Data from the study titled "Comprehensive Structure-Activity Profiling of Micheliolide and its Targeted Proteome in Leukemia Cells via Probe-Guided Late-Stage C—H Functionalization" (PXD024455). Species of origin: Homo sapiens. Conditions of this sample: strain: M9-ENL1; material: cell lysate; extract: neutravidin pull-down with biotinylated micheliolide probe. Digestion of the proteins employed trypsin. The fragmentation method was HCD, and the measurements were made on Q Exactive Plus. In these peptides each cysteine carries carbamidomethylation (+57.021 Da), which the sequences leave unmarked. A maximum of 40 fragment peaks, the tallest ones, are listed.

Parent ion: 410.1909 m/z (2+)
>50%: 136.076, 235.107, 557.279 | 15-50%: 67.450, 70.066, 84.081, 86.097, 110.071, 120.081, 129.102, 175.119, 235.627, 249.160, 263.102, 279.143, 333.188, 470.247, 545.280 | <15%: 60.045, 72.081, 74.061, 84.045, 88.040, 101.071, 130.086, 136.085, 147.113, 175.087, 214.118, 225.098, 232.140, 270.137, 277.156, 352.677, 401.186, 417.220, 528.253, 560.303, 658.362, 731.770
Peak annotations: 175.119 = y1+; 232.140 = y2+; 333.188 = y3+; 470.247 = y4+; 235.627 = y4++; 557.279 = y5+; 279.143 = y5++; 352.677 = y6++; 263.102 = b2+; 270.137 = y5-H2O++; 88.040 = a1+; 235.107 = a2+; 401.186 = p-H2O++; 225.098 = internal SH; 60.045 = S immonium; 74.061 = T immonium; 110.071 = H immonium; 120.081 = F immonium
Sequence: DFSHTGR
Match confidence: 99%
Mass error: +0.2 ppm
Matched intensity: 50%
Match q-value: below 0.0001
From protein: DNA replication licensing factor MCM4 (MCM4, P33991)
Protein's organism: Homo sapiens
Observed mass: 818.367 Da